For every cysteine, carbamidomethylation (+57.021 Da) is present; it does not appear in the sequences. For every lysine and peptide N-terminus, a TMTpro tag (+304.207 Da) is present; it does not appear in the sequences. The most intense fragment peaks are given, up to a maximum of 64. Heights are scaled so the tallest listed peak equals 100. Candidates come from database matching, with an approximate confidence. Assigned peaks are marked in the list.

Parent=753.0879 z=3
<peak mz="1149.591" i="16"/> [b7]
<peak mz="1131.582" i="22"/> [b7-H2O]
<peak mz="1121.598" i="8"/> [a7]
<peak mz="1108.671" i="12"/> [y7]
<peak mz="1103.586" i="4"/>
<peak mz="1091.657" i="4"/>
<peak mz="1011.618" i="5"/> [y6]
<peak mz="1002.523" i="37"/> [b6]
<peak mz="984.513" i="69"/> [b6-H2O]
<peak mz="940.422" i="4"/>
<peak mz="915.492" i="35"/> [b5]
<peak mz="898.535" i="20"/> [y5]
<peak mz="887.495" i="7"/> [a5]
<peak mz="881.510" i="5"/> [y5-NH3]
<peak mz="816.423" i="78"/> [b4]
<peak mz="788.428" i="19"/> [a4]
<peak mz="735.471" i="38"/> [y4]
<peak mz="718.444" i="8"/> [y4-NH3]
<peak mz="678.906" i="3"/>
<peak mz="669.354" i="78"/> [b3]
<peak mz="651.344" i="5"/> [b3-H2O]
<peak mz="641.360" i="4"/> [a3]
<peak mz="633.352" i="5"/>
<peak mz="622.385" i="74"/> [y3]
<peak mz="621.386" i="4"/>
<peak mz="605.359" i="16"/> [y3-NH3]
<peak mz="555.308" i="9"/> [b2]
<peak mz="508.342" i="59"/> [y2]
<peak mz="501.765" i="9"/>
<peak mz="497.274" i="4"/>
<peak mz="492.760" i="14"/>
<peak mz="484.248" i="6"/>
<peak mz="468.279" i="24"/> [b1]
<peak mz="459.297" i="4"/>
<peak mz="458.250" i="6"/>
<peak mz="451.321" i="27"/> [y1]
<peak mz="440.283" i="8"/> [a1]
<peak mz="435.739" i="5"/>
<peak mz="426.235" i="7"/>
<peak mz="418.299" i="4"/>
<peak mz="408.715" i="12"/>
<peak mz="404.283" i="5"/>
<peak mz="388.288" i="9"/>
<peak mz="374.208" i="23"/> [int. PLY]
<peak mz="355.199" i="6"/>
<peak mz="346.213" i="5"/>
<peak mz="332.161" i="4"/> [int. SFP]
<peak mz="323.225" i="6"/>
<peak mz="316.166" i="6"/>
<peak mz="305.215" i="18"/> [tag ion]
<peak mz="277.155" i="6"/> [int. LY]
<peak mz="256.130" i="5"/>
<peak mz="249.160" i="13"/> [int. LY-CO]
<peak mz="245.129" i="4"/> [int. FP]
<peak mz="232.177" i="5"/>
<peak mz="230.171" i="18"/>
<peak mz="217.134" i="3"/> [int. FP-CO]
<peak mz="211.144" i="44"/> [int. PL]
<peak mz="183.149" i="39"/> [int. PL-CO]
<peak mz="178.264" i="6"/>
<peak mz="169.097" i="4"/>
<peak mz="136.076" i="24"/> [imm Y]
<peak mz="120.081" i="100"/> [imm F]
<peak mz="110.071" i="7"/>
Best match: YSNFVSFPLYLNGK
ID confidence: 99%
Monoisotopic mass: 2256.2440 Da
Explained intensity: 84%
Protein match: Heat shock protein 75 kDa, mitochondrial (Trap1, Q9CQN1)
Protein positions: 279-292
Measured neutral mass: 2256.242 Da
Order taken from the database: none

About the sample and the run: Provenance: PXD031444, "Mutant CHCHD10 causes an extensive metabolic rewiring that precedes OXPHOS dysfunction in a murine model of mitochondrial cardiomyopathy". Source species: Mus musculus. Recorded for this sample: material: heart. The protease used was trypsin. Peptides were fragmented with HCD and the spectra were recorded on Orbitrap Fusion Lumos.